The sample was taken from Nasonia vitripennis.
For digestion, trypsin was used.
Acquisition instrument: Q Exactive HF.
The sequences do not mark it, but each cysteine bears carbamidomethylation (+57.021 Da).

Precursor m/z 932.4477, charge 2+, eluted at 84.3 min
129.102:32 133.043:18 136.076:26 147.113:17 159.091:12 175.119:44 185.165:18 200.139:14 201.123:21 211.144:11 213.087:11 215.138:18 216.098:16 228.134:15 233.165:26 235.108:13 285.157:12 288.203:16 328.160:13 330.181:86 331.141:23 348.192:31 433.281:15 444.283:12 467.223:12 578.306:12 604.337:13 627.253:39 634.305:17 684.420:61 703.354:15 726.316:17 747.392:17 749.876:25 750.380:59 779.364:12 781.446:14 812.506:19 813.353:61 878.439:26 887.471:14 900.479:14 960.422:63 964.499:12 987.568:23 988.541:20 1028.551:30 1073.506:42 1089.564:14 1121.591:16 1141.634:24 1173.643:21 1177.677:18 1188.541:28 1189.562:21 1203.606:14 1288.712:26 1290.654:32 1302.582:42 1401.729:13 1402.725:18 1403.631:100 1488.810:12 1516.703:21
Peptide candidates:
  LSFITNDLFSVCYER	high, 99%
Mods: only the fixed ones
Monoisotopic mass: 1862.8873 Da
Mass error: -3.5 ppm
Matched intensity: 44%
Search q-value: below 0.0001
Identified fragments: 175.119 is y1; 467.223 is y3; 627.253 is y4; 726.316 is y5; 813.353 is y6; 960.422 is y7; 1073.506 is y8; 1188.541 is y9; 1302.582 is y10; 1403.631 is y11; 1516.703 is y12; 201.123 is b2; 348.192 is b3; 330.181 is b3-18; 215.138 is internal IT; 216.098 is internal TN; 235.108 is internal SF; 133.043 is Imm-C(cam); 136.076 is Imm-Y